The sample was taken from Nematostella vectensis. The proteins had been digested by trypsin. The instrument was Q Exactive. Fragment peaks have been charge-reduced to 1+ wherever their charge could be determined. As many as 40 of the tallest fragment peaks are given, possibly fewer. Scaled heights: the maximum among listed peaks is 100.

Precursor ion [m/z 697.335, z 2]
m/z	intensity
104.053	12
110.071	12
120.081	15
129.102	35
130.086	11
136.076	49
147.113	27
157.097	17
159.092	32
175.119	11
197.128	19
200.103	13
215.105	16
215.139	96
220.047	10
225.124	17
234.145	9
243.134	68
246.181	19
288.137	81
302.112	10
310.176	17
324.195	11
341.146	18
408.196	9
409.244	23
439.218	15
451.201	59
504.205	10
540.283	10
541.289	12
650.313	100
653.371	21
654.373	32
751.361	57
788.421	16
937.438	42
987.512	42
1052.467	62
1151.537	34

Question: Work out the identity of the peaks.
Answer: 147.11 = y1 +K, 310.18 = y2 +Y, 439.22 = y3 +E, 650.31 = y5 +PN, 751.36 = y6 +T, 937.44 = y7 +W, 1052.47 = y8 +D, 1151.54 = y9 +V, 243.13 = b2 +EL, 129.10 = y1-H2O, 130.09 = y1-NH3, 225.12 = b2-H2O, 324.20 = b3-H2O, 215.14 = a2, 302.11 = int DW, 341.15 = int PNE, 504.21 = int PNEY, 136.08 = immonium Y, 159.09 = immonium W

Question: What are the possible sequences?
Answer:
1) ELVDWTPNEYK | 0.99